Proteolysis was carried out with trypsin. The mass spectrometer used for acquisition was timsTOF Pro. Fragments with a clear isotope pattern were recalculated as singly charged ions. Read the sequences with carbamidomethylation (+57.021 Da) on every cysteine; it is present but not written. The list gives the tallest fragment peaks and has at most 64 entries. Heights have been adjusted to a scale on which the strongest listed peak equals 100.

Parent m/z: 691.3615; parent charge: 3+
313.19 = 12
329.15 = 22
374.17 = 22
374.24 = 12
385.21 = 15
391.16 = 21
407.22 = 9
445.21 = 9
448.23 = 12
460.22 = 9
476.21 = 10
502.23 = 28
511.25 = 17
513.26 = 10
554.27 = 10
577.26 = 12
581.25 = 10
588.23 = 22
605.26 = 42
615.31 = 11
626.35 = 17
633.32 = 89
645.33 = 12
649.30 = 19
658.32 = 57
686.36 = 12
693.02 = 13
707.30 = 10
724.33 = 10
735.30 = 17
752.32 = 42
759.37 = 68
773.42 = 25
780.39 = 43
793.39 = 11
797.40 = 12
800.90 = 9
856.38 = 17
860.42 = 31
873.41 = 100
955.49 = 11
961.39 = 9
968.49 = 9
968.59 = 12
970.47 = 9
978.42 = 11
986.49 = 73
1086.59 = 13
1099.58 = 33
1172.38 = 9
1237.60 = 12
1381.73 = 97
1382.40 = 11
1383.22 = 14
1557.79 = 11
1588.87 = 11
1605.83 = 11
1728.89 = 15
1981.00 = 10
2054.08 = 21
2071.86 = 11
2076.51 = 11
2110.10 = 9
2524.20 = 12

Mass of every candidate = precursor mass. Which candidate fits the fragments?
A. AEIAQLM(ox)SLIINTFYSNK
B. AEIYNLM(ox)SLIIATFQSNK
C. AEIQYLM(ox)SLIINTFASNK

A.

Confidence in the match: confident
Fragment matches: y4+ at 511.25, y5+ at 658.32, y6+ at 759.37, y7+ at 873.41, y8+ at 986.49, y9+ at 1099.58, b4+ at 385.21, b5+ at 513.26, b6+ at 626.35, b8+ at 860.42, b10+ at 1086.59, y7-NH3+ at 856.38, y8-H2O+ at 968.49, b9-H2O+ at 955.49, int IAQ at 313.19, int AQLM(ox) at 460.22, int QLM(ox)S at 476.21